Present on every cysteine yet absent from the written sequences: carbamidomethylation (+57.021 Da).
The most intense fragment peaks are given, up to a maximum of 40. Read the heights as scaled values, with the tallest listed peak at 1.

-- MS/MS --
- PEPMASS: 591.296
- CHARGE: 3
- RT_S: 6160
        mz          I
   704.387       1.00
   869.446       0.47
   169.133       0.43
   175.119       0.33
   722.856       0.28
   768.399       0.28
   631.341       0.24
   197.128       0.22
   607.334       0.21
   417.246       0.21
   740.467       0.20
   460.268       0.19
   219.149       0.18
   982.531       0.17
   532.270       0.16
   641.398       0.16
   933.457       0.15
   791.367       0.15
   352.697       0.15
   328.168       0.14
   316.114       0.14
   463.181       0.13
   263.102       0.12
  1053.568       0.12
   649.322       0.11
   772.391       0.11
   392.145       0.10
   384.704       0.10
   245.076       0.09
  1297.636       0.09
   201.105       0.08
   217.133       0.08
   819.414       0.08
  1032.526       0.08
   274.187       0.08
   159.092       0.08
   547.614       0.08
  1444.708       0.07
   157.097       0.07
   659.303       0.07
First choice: MPVFDEAITHVDLER
Est. probability: 99%
Elemental formula: C78H122N20O25S
Monoisotopic mass: 1770.8611 Da
Share of listed intensity explained: 60%
Cleavages seen: 12 of 14
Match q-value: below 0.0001
Source protein: Glutamine-dependent NAD(+) synthetase (nadE, Q5LWB6)
Position in protein: 231-245
Organism: Ruegeria pomeroyi
Neutral mass: 1770.866 Da
Residues the ladder does not order: D5-E6, L13-E14
Peak assignments: 175.119 [y1+] | 417.246 [y3+] | 532.270 [y4+] | 631.341 [y5+] | 768.399 [y6+] | 384.704 [y6++] | 869.446 [y7+] | 982.531 [y8+] | 1053.568 [y9+] | 1297.636 [y11+] | 649.322 [y11++] | 1444.708 [y12+] | 722.856 [y12++] | 772.391 [y13++] | 547.614 [y14+++] | 328.168 [b3+] | 201.105 [a2+] | 169.133 [internal PV-CO] | 197.128 [internal PV] | 245.076 [internal DE] | 263.102 [internal FD] | 316.114 [internal DEA] | 392.145 [internal FDE] | 463.181 [internal FDEA] | 659.303 [internal PVFDEA]
Probably co-isolated: LKGQTLVVNDPFWVR (3+), giving 274.187 [y2+] | 460.268 [y3+] | 607.334 [y4+] | 641.398 [b6+] | 704.387 [y5+] | 740.467 [b7+] | 819.414 [y6+] | 933.457 [y7+] | 1032.526 [y8+]

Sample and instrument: Species listed for the study: Alteromonas macleodii and Ruegeria pomeroyi DSS-3. Sample details: strain: DSS-3; material: cells; medium: glucose + acetate. Protease used: trypsin. Data acquired on Orbitrap Fusion.